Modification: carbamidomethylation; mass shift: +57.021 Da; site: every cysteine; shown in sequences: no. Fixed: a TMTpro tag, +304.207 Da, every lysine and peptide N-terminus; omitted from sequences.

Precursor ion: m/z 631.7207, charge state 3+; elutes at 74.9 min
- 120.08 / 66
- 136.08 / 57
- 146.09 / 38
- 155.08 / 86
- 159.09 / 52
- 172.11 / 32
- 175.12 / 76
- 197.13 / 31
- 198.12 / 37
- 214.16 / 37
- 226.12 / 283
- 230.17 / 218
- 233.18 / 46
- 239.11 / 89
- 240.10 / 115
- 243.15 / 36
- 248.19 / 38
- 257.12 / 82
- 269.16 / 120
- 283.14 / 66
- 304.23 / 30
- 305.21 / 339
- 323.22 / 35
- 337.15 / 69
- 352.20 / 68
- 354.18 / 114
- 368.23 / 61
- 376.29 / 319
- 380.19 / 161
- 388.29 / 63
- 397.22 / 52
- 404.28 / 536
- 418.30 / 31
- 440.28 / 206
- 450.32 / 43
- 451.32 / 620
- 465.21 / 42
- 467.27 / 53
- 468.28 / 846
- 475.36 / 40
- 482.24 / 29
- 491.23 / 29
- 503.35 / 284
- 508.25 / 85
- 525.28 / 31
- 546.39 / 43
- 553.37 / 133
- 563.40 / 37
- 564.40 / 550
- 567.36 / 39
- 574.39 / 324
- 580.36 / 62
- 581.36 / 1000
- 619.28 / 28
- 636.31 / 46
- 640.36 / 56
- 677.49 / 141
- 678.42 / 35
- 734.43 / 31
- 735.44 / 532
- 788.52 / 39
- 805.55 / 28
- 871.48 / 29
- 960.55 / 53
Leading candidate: YLPGPQQQIIK, probability 0.99
Modifications: only the fixed ones
Elemental formula: C76[13C]14H147N17[15N]4O22
Calculated monoisotopic mass: 1892.1381 Da
Precursor mass error: +1.2 ppm
Bonds covered: 9 of 10
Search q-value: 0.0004
Precursor neutral mass: 1892.140 Da
Peak assignments: b2 581.36; b1 468.28; y1 451.32; y2 564.40; b4 735.44; tag ion 305.21; int(PQ) 226.12; a1 440.28; int(PGPQ) 380.19; y3 677.49; a2 553.37; int(PQQ) 354.18; int(PG) 155.08; int(PGPQQ) 508.25; int(QQ) 257.12; int(GPQ) 283.14; imm. Y 136.08; b6 960.55; int(PGPQQQ) 636.31; y2-H2O 546.39; y4-NH3 788.52; int(PQ-CO) 198.12; b3 678.42; int(PQQQ) 482.24; y4 805.55

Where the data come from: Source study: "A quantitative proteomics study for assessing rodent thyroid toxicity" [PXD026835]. The sample analysed here came from Rattus norvegicus. The sample: strain: Wistar (RjHan:WI), male; material: liver; fraction: 1. The proteins had been digested by trypsin. Note that the data were acquired on Q Exactive HF with HCD fragmentation.